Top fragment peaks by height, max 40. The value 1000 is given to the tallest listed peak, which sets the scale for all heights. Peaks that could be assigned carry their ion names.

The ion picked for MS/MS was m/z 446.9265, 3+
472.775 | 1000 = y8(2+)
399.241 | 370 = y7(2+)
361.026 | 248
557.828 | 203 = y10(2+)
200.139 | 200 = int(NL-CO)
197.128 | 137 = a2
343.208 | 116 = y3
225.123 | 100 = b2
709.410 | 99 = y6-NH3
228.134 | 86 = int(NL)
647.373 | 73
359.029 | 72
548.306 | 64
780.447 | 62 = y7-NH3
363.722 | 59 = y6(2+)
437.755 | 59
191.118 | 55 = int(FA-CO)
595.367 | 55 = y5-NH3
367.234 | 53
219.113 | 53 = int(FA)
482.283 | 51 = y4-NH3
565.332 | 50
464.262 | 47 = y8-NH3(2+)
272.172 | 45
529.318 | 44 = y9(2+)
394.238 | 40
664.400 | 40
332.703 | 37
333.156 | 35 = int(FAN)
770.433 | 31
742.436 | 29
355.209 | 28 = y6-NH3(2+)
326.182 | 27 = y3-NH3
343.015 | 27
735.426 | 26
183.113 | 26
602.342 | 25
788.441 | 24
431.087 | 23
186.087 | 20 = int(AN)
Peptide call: [Glu->pyro-Glu]-ELGLFANLRPAR, 70%

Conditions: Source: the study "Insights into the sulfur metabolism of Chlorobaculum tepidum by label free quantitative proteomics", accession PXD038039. Origin (species): Chlorobaculum tepidum TLS. The sample: material: whole cell lysate; time: 20 hours post incubation. The peptides result from digestion with trypsin. MS/MS fragmentation: HCD.